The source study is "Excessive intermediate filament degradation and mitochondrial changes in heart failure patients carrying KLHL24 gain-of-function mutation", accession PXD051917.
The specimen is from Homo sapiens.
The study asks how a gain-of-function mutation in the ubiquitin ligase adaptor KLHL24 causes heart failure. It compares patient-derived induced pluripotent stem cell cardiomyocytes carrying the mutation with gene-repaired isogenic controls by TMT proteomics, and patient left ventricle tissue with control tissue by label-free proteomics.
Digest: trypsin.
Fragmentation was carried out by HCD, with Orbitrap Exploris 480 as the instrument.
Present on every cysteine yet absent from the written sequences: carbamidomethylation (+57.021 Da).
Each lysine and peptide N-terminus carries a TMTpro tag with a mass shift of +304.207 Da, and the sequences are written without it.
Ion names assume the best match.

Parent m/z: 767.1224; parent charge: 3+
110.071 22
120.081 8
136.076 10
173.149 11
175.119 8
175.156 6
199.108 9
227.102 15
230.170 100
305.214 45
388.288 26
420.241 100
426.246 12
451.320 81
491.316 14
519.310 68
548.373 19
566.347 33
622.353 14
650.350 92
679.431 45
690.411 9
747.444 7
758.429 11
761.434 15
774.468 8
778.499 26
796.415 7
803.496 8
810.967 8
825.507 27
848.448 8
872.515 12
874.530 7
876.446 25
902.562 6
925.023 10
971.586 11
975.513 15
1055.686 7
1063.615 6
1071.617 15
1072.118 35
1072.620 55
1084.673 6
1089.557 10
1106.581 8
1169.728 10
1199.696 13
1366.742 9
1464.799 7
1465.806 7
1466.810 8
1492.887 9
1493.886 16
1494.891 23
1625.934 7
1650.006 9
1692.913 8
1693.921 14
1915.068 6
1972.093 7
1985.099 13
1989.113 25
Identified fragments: int PE-28 = 199.108, int PE = 227.102, cleaved tag = 305.214, b1 = 420.241, y1 = 451.320, a2 = 491.316, b2 = 519.310, y2 = 566.347, a3 = 622.353, b3 = 650.350, y3 = 679.431, b8^2+ = 761.434, y4 = 778.499, b9^2+ = 810.967, y9^2+ = 825.507, a5 = 848.448, int PEVNK = 872.515, b5 = 876.446, b11^2+ = 925.023, int PEVNKV = 971.586, b6 = 975.513, b7 = 1089.557, y9 = 1650.006
Best candidate: DVMPEVNKVLDK (confidence 99%)
Molecular formula: C84[13C]21H178N18[15N]6O29S
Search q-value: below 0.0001
Protein: Glucose-6-phosphate isomerase (GPI, P06744)
Residues: 117-128
Residues the ladder does not order: P4-E5
Apparently also in the isolation window: GINTLVTYDM[+15.9949]VPEPK (3+, m/z 767.76): y2 = 548.373, b4 = 690.411, y4 = 774.468, b5 = 803.496, b6 = 902.562